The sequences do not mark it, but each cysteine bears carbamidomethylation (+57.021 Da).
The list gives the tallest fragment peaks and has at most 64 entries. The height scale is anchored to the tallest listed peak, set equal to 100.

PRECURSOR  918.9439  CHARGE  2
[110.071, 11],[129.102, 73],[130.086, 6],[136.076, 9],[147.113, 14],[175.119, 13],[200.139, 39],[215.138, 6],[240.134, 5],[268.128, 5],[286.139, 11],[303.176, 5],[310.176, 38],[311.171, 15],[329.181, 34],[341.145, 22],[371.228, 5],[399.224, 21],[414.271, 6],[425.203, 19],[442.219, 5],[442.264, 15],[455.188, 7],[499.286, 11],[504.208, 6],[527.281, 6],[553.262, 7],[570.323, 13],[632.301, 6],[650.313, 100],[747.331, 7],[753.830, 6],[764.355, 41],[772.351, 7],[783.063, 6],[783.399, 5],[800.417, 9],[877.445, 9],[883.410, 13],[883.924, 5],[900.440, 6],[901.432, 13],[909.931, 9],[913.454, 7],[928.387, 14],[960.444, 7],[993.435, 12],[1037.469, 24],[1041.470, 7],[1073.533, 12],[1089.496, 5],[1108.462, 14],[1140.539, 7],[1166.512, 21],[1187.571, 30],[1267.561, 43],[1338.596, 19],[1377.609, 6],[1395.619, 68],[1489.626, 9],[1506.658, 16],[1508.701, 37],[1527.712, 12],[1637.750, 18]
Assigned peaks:
129.10,y(1)-H2O
130.09,y(1)-NH3
136.08,immonium Y
147.11,y(1)
200.14,b(2)
310.18,y(2)
311.17,b(3)-H2O
329.18,b(3)
341.15,int. PQD
371.23,int. KEL
414.27,a(4)
425.20,y(3)
442.26,b(4)
455.19,int. NPQD
499.29,b(5)
504.21,int. TECI
553.26,y(4)
570.32,b(6)
632.30,y(5)-H2O
650.31,y(5)
747.33,y(6)-NH3
764.36,y(6)
800.42,b(8)
877.45,y(7)
909.93,precursor-H2O 2+
960.44,b(9)
1037.47,y(8)
1073.53,b(10)
1166.51,y(9)
1187.57,b(11)
1267.56,y(10)
1338.60,y(11)
1377.61,y(12)-H2O
1395.62,y(12)
1508.70,y(13)
1527.71,b(14)
1637.75,y(14)
What it could be:
1. AKELGATECINPQDYK (0.99)
Modifications: only the fixed ones
Theoretical neutral mass: 1835.8724 Da
Error: +0.5 ppm
Bonds covered: 14 of 15
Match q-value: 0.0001
Order taken from the database: A1-K2

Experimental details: The sample comes from Homo sapiens. The sample: material: right atrium biopsy; clinical group: mitral valve regurgitation; fraction: 10. Protease used: trypsin. Tandem mass spectra were obtained on Q Exactive by means of HCD fragmentation.